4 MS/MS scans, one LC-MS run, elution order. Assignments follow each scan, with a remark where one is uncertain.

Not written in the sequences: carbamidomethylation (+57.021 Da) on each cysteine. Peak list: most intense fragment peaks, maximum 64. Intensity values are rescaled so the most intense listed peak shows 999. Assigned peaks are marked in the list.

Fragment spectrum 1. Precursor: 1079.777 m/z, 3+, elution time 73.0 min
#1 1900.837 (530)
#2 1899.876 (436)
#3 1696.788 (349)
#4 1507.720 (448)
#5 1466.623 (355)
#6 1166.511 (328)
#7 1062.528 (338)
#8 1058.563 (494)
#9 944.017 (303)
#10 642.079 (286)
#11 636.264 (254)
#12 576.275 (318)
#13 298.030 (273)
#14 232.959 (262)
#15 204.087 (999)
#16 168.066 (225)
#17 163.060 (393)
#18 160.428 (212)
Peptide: no reliable match
Measured neutral mass: 3236.309 Da

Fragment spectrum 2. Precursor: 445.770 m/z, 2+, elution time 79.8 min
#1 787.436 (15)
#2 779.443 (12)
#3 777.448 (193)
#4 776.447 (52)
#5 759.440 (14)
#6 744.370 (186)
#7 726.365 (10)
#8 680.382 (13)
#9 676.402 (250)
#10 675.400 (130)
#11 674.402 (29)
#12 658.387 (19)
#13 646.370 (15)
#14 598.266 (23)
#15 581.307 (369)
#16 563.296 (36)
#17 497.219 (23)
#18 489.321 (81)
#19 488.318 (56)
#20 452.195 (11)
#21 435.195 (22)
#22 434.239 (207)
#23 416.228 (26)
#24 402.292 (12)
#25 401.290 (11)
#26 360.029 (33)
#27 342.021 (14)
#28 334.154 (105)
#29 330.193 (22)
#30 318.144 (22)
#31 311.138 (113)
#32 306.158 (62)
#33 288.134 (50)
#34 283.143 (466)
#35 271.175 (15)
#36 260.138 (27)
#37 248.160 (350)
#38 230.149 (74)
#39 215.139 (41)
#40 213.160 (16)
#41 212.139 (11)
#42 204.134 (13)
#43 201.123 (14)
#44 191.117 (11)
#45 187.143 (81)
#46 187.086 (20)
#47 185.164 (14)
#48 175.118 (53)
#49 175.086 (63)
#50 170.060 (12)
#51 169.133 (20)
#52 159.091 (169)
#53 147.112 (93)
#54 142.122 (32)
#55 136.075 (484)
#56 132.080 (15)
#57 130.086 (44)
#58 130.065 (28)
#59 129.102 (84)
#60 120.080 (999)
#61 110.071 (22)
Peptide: unknown
Measured neutral mass: 889.525 Da

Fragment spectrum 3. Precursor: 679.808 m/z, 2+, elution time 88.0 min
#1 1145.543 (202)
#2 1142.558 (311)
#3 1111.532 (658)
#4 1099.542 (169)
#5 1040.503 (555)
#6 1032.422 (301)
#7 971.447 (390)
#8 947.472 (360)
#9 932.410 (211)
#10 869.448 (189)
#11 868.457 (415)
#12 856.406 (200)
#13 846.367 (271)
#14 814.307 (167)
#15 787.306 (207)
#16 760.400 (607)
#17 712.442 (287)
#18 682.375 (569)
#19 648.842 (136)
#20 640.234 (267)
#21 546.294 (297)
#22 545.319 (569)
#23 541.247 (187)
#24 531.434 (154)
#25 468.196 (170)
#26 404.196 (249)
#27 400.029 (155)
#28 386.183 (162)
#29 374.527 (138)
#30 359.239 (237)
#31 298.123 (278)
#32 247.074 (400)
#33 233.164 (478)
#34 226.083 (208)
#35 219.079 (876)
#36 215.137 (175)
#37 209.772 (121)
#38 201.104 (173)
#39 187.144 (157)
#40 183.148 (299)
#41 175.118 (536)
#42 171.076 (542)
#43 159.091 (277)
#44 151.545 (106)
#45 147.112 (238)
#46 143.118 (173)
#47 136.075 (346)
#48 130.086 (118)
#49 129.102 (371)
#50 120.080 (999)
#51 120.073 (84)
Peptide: unknown
Measured neutral mass: 1357.601 Da

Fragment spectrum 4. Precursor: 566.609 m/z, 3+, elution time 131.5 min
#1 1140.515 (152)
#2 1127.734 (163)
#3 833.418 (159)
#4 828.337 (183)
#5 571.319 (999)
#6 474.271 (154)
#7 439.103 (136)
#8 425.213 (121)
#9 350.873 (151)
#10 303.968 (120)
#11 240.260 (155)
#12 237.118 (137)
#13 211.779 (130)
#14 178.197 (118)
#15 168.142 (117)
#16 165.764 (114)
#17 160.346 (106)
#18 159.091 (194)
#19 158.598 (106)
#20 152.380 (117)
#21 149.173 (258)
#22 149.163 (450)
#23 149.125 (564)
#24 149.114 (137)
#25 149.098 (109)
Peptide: unidentified
Measured neutral mass: 1696.805 Da

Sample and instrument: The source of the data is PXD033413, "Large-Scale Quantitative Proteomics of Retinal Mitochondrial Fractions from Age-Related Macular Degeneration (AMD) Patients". Species: Homo sapiens. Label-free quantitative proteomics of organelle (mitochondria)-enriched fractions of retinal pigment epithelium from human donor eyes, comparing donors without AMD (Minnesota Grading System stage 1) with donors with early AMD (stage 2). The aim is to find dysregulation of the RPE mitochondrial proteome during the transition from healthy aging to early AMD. Experimental condition: material: retinal pigment epithelium, organelle-enriched fraction; clinical group: no AMD (Minnesota Grading System stage 1). The proteins had been digested by trypsin. Recorded on Orbitrap Fusion Lumos.